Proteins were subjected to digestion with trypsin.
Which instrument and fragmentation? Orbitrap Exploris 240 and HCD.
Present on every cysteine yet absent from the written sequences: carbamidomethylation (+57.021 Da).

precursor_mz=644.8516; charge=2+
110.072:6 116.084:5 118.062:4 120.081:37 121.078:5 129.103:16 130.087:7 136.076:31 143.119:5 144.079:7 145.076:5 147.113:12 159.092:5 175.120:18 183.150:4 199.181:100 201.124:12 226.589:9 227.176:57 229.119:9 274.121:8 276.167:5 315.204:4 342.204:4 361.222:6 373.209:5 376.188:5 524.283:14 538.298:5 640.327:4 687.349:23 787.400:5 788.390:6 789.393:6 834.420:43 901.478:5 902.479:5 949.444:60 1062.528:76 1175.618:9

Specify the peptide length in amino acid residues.
10 amino acid residues.

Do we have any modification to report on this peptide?
No.

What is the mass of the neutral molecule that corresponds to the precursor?
1287.689 Da, calculated as (m/z − 1.00728) × 2.

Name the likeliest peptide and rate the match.
LLLDFYYSVR - 99%

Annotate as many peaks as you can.
120.081 (imm F), 136.076 (imm Y), 175.120 (y1), 199.181 (a2), 201.124 (LD-28 internal), 227.176 (b2), 229.119 (LD internal), 342.204 (LLD internal), 361.222 (y3), 376.188 (LDF internal), 524.283 (y4), 687.349 (y5), 834.420 (y6), 949.444 (y7), 1062.528 (y8), 1175.618 (y9)

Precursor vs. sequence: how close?
The calculated m/z comes out at 644.8504, for an error of +1.8 ppm.

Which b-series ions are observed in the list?
b2.